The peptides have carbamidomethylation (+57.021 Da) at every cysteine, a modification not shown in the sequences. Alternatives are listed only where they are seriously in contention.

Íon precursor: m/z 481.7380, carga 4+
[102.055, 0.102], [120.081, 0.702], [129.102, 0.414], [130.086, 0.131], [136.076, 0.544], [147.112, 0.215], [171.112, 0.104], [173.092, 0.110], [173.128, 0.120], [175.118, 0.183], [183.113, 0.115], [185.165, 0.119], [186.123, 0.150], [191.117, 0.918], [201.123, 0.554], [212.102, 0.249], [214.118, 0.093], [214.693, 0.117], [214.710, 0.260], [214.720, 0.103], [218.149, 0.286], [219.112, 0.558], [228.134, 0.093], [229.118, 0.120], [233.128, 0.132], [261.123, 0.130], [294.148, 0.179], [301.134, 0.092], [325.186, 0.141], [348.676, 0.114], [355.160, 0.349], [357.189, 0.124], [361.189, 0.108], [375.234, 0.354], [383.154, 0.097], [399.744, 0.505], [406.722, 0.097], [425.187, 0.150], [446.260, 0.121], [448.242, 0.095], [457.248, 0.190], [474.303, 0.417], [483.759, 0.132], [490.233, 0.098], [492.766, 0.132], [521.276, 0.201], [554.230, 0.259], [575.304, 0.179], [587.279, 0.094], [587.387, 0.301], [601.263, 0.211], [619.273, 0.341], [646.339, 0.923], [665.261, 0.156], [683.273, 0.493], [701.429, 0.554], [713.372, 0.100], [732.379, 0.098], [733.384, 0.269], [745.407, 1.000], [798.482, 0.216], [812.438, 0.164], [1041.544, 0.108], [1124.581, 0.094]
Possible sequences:
1. KGHYLNVTAGTVEEMM[Oxidation]K (very likely, 90%)
2. KGHYLNVTAGTVEEM[Oxidation]MK (long shot, 5%)
The site of the modification is ambiguous.
Modified residues: oxidation on M16
Elemental formula: C82H134N22O27S2
Matched intensity: 31%
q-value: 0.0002
Neutral mass: 1922.923 Da
Explained peaks for the leading candidate:
mz,ion
136.076,immonium Y
683.273,y5
129.102,y1-H2O
619.273,y5-CH4SO
554.230,y4
147.112,y1
521.276,b10(2+)
457.248,b8(2+)
294.148,y2
812.438,b7
665.261,y5-H2O
425.187,y3
186.123,b2
483.759,b9-H2O(2+)
492.766,b9(2+)
130.086,y1-NH3
357.189,b6(2+)
348.676,b6-NH3(2+)
361.189,y3-CH4SO
1041.544,b10
102.055,immonium E
713.372,b6
490.233,y4-CH4SO
406.722,b7(2+)
448.242,b8-H2O(2+)
1124.581,b11-H2O

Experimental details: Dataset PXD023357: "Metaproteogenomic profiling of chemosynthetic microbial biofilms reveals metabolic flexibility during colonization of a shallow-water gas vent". Sample details: organism: microbial mat metagenome (Epsilon- and Gammaproteobacteria); material: filamentous microbial biofilm; setting: shallow-water marine gas vent, about 3 m depth; extract: total protein, Laemmli buffer and urea, in-gel trypsin digest; method: label-free nanoLC-MS/MS, C18, Q Exactive HF, data-dependent acquisition. Proteins were cut into peptides with trypsin.